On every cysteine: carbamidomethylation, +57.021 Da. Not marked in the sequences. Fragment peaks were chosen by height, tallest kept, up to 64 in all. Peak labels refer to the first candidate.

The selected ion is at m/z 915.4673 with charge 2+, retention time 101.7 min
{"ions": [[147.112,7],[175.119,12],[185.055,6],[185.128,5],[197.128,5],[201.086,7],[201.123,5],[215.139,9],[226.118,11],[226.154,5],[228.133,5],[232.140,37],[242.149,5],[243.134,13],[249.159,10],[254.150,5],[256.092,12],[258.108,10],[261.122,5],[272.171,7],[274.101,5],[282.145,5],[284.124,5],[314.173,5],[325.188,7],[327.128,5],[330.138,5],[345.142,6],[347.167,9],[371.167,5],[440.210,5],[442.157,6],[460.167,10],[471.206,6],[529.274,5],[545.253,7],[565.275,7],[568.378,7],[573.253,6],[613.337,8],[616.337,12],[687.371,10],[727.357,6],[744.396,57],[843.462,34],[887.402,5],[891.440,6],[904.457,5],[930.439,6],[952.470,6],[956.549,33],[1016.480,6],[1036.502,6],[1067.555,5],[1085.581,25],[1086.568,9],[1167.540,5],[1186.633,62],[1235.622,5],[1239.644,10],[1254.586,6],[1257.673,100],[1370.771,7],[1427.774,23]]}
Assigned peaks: y1 = 175.12, b2-H2O = 185.06, int IA = 185.13, int AE = 201.09, int EL-CO = 215.14, int VGA = 228.13, y2 = 232.14, int GIA = 242.15, int EL = 243.13, b3-H2O = 256.09, int AEG = 258.11, b3 = 274.10, y3-NH3 = 330.14, y3 = 347.17, b5-H2O = 442.16, b5 = 460.17, a6 = 545.25, b6 = 573.25, y6 = 616.34, y7 = 687.37, y8-NH3 = 727.36, y8 = 744.40, y9 = 843.46, y10 = 956.55, y11 = 1085.58, y12 = 1186.63, y13-H2O = 1239.64, y13 = 1257.67, y14 = 1370.77, y15 = 1427.77
Best match: DSAEGIATELVGAGLVDGR
Certainty: 0.99
Modifications: none | Calculated mass: 1828.9167 Da | Error: +1.8 ppm | Bonds covered: 14 of 18 | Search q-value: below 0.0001 | Protein: non-specific serine/threonine protein kinase (g.40579, A0A1B6GMX9) | Position in protein: 69-87 | Precursor neutral mass: 1828.920 Da | Residues the ladder does not order: D1-A3, G14-V16

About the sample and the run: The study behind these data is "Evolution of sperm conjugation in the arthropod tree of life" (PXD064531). Conditions of this sample: organism: Cuerna striata; material: spermatostyles (pooled from several males); extract: SDS-PAGE gel slice, in-gel tryptic digest; fraction: gel slice 3. Protein cleavage by trypsin. Measured on Orbitrap Fusion Lumos.